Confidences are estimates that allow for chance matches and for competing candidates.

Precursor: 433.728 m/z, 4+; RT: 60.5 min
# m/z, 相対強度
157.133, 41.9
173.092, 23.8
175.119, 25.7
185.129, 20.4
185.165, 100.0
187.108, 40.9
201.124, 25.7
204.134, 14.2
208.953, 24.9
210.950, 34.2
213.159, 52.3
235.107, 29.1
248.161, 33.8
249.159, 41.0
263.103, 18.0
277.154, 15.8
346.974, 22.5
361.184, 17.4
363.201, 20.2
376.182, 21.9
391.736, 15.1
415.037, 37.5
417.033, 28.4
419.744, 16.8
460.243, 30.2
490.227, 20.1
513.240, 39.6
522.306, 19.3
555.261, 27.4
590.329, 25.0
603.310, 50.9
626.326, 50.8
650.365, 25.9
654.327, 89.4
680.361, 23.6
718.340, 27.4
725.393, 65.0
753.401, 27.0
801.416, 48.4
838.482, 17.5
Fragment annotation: y6^2+ at 363.201; y3 at 376.182; y7^2+ at 419.744; y4 at 513.240; y5 at 626.326; y6 at 725.393; y7 at 838.482
Putative peptide: LKESSDAYIVIHNDK (probable)
Mods: none
Observed mass: 1730.883 Da

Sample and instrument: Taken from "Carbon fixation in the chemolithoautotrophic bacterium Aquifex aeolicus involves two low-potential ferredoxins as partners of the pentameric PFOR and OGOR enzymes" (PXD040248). Sample origin: Aquifex aeolicus. Recorded for this sample: strain: VF5; material: cells; medium: SME mineral medium with thiosulfate under H2/CO2; time: late exponential phase; extract: total protein extract (5% SDS), S-Trap digestion. Enzymatic digestion was performed using trypsin. Spectra from Q Exactive, fragmentation method HCD.